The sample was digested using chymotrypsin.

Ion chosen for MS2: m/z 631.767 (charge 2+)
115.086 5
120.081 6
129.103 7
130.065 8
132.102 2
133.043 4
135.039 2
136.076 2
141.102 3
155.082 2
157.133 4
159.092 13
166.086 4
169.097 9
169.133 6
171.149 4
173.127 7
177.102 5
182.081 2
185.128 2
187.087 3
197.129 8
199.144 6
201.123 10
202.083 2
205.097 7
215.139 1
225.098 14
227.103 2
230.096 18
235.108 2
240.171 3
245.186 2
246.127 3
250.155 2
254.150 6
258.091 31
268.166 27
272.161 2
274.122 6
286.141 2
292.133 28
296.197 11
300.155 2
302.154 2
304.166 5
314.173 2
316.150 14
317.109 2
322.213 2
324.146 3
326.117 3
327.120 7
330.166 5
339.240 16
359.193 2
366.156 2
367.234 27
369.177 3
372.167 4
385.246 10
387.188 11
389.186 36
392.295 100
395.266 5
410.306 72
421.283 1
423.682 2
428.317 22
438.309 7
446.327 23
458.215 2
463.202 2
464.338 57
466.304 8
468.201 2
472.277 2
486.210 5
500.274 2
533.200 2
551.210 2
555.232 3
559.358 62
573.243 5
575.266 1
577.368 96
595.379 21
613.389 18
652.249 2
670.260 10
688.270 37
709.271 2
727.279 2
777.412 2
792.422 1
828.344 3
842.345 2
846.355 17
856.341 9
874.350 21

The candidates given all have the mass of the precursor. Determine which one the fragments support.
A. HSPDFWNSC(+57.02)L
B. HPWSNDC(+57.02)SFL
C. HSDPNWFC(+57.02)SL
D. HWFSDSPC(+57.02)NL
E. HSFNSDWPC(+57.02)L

Answer: E, HSFNSDWPC(+57.02)L. The matched b and y ions number 4 for A, 2 for B, 3 for C, 2 for D and 10 for E.

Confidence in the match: 0.99
Fragment assignments: 120.081: imm F, 132.102: y1+, 133.043: imm C(cam), 159.092: imm W, 225.098: b2+, 274.122: y2-H2O+, 292.133: y2+, 372.167: b3+, 389.186: y3+, 458.215: a4+, 468.201: b4-H2O+, 486.210: b4+, 555.232: b5-H2O+, 573.243: b5+, 575.266: y4+, 670.260: b6-H2O+, 688.270: b6+, 846.355: a7+, 856.341: b7-H2O+, 874.350: b7+